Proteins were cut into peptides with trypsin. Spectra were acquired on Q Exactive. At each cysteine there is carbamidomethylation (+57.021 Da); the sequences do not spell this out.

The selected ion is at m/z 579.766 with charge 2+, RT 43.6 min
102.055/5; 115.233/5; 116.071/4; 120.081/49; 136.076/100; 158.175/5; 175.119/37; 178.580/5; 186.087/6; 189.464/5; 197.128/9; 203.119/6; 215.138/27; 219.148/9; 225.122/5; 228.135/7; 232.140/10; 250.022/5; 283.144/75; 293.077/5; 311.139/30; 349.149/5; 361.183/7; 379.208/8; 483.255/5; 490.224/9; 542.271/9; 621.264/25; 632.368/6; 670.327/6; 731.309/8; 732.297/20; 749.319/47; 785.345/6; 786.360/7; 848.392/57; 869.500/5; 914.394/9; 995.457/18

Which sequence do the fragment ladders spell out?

The precursor is at m/z 579.766, its charge is 2+, and its neutral mass is 1157.517 Da.

The y-ion series, read from the C-terminus, with a start of 19.018 (water plus a proton):
y1 175.119: +156.101 = R
y? 361.183: +186.064 = a gap (could be W, or A + D, or E + G, in either order)
y? 490.224: +129.041 = E
y? 621.264: +131.040 = M
y? 749.319: +128.055 = Q
y? 848.392: +99.073 = V
y? 995.457: +147.065 = F
Taking the last y ion from MH+ leaves 163.07 = Y

Putting the steps together: YFVQME<gap 186.064>R. This is not a full sequence.

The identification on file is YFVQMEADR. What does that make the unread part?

AD weighs 186.064, for the gap of 186.064.
Total: 1157.518 Da calculated, 1157.517 Da from the precursor.

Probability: 99%
Assignments:
mz,ion
175.119,y1
361.183,y3
490.224,y4
621.264,y5
749.319,y6
848.392,y7
995.457,y8
311.139,b2
731.309,y6-H2O
732.297,y6-NH3
283.144,a2
228.135,int VQ
102.055,immonium E
120.081,immonium F
136.076,immonium Y
Likely co-fragmented peptide: ELEDQYFGR (2+, m/z 578.77): y2 232.140, y3 379.208, y4 542.271, y5 670.327, y7 914.394